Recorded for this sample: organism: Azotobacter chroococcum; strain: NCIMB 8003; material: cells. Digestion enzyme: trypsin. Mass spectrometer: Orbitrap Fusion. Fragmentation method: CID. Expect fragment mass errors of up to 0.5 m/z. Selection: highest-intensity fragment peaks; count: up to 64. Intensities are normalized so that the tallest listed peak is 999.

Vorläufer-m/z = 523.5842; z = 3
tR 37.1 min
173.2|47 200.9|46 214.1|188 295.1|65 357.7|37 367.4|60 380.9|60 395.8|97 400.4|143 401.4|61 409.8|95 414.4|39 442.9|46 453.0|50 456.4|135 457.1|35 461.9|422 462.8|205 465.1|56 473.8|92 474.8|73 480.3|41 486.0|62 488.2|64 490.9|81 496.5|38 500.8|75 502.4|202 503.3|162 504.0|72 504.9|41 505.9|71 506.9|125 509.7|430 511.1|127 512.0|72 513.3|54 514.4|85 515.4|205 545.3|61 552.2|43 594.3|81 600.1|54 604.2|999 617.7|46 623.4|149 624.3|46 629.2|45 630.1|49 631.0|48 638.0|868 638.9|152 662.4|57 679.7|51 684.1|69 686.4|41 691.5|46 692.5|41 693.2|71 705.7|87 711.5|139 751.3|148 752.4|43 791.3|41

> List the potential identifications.
FM[Oxidation]GQNPSEFDPRK 99%

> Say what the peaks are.
b(2) 295.1
y(3) 400.4
b(4) 480.3
y(4) 515.4
y(9) 2+ 545.3
b(5) 594.3
y(11) 2+ 638.0
y(5) 662.4
y(12) 2+ 711.5

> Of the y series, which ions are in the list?
y3, y4, y5, y9, y11 and y12.

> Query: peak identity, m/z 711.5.
The ion y(12) 2+ gives the peak at m/z 711.5; it corresponds to the last 12 residues (MGQNPSEFDPRK), charge 2+.